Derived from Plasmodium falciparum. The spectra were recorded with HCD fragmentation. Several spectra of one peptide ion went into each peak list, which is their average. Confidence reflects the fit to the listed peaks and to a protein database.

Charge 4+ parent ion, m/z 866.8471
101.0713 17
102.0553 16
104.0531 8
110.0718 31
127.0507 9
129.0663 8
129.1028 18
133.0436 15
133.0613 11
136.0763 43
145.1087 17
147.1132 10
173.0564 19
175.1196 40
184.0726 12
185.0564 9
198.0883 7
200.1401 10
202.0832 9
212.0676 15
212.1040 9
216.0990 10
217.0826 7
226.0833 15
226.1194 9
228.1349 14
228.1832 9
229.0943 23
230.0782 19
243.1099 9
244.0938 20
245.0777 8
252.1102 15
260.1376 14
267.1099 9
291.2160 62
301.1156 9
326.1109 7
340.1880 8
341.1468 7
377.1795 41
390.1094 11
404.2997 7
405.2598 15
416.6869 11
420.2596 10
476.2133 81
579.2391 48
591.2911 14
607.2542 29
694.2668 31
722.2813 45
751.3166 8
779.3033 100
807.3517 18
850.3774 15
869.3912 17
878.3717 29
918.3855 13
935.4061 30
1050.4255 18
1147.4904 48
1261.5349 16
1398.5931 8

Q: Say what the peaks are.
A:
175.1196  y1 +R
377.1795  y3 +SD
579.2391  y5 +SD
694.2668  y6 +D
807.3517  y7 +L
1147.4904  y10 +PDQ
1261.5349  y11 +N
1398.5931  y12 +H
869.3912  y15^2 +PLE
260.1376  b1 +(itraq4)-D
476.2133  b3 +TD
607.2542  b4 +M
722.2813  b5 +D
779.3033  b6 +G
878.3717  b7 +V
1050.4255  b9 +GD
918.3855  y8-17
751.3166  a6
850.3774  a7
173.0564  internal DG
202.0832  internal DN-28
212.1040  internal NP
216.0990  internal DQ-28
217.0826  internal TD
230.0782  internal DN
244.0938  internal DQ
252.1102  internal HN
267.1099  internal EH
301.1156  internal GDQ
340.1880  internal PLE
341.1468  internal PDQ
390.1094  internal C(cam)DN
591.2911  internal PLEHN
101.0713  immonium Q
102.0553  immonium E
104.0531  immonium M
110.0718  immonium H
133.0436  immonium C(cam)
145.1087  intact tag

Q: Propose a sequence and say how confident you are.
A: {"(itraq4)-DTDMDGVGDQC(cam)DNC(cam)PLEHNPDQLDSDSDR": 0.99}

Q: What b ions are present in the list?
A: b1, b3, b4, b5, b6, b7 and b9.